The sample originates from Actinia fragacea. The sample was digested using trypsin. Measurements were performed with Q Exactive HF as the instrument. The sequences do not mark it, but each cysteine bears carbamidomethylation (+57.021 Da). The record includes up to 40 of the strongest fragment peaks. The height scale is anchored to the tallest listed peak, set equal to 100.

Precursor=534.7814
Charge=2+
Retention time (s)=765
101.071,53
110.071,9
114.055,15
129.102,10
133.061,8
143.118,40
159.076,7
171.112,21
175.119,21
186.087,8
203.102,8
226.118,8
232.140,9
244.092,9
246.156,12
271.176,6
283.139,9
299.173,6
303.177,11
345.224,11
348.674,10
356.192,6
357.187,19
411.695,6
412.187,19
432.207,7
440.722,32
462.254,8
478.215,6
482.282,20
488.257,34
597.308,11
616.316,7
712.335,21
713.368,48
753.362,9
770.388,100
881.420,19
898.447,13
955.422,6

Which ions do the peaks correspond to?
101.071 immonium Q
143.118 a2
171.112 b2
175.119 y1
186.087 int(QG)
226.118 int(PQ)
232.140 y2
271.176 a3
283.139 int(QGP)
299.173 b3
303.177 y3
348.674 y7-17^2
356.192 b4
357.187 y7^2
488.257 y5
616.316 y6
713.368 y7
753.362 y8-17
770.388 y8
881.420 y9-17
898.447 y9

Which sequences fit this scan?
GLQGPQGQAGR 99%

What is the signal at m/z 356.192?
Identity of m/z 356.192: b4 - the first 4 residues (GLQG), charge 1+.